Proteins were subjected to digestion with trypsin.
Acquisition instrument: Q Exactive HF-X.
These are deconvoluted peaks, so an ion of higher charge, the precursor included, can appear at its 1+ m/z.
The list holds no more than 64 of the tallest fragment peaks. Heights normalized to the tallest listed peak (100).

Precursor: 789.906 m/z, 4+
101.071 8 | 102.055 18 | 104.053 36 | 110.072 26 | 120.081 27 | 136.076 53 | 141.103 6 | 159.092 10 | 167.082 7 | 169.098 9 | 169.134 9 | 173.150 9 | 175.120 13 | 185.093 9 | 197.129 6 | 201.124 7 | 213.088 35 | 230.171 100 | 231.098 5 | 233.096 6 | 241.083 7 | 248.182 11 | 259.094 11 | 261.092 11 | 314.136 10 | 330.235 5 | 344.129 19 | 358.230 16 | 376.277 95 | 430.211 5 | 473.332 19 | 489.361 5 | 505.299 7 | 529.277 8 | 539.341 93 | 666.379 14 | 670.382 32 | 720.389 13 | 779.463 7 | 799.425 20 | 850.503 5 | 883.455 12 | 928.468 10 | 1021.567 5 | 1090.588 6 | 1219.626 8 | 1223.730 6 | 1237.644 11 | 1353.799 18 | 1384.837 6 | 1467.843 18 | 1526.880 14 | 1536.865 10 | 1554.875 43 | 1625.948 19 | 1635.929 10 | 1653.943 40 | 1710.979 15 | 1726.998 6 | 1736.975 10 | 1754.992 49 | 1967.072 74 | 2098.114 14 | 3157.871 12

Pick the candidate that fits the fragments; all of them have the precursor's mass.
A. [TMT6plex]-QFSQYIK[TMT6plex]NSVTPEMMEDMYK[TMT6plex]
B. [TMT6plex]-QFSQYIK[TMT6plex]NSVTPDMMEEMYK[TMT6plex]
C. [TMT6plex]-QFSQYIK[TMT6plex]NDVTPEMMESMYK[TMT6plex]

(B)
Matched b and y ions by option: 12 for A, 16 for B and 9 for C.

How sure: 99%
Fragment ions:
101.071 → Q immonium
102.055 → E immonium
104.053 → M immonium
120.081 → F immonium
136.076 → Y immonium
185.093 → int. PD-CO
201.124 → int. VT
213.088 → int. PD
230.171 → intact tag
231.098 → int. EE-CO
233.096 → int. ME-CO
241.083 → int. EE-H2O
259.094 → int. EE
261.092 → int. ME
314.136 → int. TPD
330.235 → a1
344.129 → int. PDM
358.230 → b1
376.277 → y1
505.299 → b2
539.341 → y2
670.382 → y3
720.389 → b4
799.425 → y4
883.455 → b5
928.468 → y5
1353.799 → b7
1467.843 → b8
1526.880 → a9
1536.865 → b9-H2O
1554.875 → b9
1625.948 → a10
1635.929 → b10-H2O
1653.943 → b10
1726.998 → a11
1736.975 → b11-H2O
1754.992 → b11
1967.072 → b13
2098.114 → b14